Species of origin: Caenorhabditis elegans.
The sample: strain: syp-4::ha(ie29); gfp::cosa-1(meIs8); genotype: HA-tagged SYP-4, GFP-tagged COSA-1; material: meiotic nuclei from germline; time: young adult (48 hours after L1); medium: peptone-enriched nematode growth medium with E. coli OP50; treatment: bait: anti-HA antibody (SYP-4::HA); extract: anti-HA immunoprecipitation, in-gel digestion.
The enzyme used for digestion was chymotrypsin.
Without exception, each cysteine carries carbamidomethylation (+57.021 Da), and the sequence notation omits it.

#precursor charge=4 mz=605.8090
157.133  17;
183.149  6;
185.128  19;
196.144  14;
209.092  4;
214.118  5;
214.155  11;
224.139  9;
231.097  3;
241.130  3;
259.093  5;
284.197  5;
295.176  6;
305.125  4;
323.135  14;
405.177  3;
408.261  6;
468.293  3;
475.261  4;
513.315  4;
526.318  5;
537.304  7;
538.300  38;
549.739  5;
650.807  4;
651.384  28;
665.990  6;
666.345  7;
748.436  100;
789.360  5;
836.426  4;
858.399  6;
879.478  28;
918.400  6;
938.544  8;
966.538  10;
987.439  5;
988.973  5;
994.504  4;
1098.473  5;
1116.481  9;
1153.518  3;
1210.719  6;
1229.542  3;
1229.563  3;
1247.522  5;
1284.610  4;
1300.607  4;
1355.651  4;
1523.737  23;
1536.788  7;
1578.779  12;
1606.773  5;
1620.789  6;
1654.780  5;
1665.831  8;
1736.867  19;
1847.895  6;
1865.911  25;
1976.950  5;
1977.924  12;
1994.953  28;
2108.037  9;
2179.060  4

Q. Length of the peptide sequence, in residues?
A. Residue count: 20.

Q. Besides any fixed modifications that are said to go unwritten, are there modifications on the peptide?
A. No, none.

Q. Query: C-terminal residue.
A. The residue is tyrosine (Y).

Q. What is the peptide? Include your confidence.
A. QLALEEAEERKEDMPITRVY
Confidence: 99%

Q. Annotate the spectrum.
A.
157.133 int(LA-CO)
185.128 int(LA)
214.155 a(2)
224.139 b(2)-H2O
231.097 int(EE-CO)
259.093 int(EE)
295.176 b(3)-H2O
408.261 b(4)-H2O
468.293 int(PITR)
537.304 b(5)-H2O
538.300 y(4)
651.384 y(5)
666.345 b(6)-H2O
748.436 y(6)
879.478 y(7)
988.973 y(16)-H2O²⁺
994.504 y(8)
1523.737 b(13)-H2O
1536.788 y(12)
1654.780 b(14)-H2O
1665.831 y(13)
1736.867 y(14)
1847.895 y(15)-H2O
1865.911 y(15)
1976.950 y(16)-H2O
1977.924 y(16)-NH3
1994.953 y(16)
2108.037 y(17)
2179.060 y(18)

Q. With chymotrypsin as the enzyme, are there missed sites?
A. Missed cleavage count: 2; located after L2 and L4.

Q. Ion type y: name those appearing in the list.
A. y4, y5, y6, y7, y8, y12, y13, y14, y15, y16, y17 and y18.

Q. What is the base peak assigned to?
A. Ion y(6) is the peak at m/z 748.436: the last 6 residues (PITRVY), charge 1+.

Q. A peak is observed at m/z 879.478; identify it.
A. m/z 879.478 is y(7): the last 7 residues (MPITRVY), charge 1+.